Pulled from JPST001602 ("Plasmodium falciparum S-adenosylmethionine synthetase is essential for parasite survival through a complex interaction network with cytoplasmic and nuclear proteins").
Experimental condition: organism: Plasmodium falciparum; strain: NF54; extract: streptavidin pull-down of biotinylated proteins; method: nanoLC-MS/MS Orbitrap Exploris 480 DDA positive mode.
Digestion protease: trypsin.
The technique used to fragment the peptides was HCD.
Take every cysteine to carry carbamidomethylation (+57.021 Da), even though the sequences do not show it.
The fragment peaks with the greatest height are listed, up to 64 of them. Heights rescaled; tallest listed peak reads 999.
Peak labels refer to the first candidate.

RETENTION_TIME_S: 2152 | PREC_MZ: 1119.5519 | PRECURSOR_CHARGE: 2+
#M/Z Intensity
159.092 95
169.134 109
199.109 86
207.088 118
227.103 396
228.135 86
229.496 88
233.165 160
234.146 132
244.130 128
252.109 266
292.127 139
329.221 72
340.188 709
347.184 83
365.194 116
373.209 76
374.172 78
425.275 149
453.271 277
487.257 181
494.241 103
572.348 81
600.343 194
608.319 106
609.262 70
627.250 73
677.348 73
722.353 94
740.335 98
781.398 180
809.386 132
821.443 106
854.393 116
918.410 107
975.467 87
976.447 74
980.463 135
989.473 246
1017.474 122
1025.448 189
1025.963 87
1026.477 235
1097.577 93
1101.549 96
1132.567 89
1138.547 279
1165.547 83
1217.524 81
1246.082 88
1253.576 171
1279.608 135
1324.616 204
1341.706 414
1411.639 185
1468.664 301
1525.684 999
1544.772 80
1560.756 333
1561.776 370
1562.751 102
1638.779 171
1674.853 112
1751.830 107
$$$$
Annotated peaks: 722.353 y6, 809.386 y7, 1025.448 y9, 1138.547 y10, 1253.576 y11, 1324.616 y12, 1411.639 y13, 1468.664 y14, 1525.684 y15, 1638.779 y16, 989.473 y19^2, 487.257 b4, 600.343 b5, 329.221 y3-H2O, 980.463 y19-H2O^2, 233.165 a2, 572.348 a5, 228.135 internal-IGG, 340.188 internal-PEL, 374.172 internal-FPE, 453.271 internal-PELI
Likeliest peptide: IFPELIGGSADLSESNCTSLK (firm)
Calculated monoisotopic mass: 2237.0886 Da | Bond coverage: 12 of 20 | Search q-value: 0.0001 | Residues the ladder does not order: I1-F2, P3-E4, S13-E14, N16-K21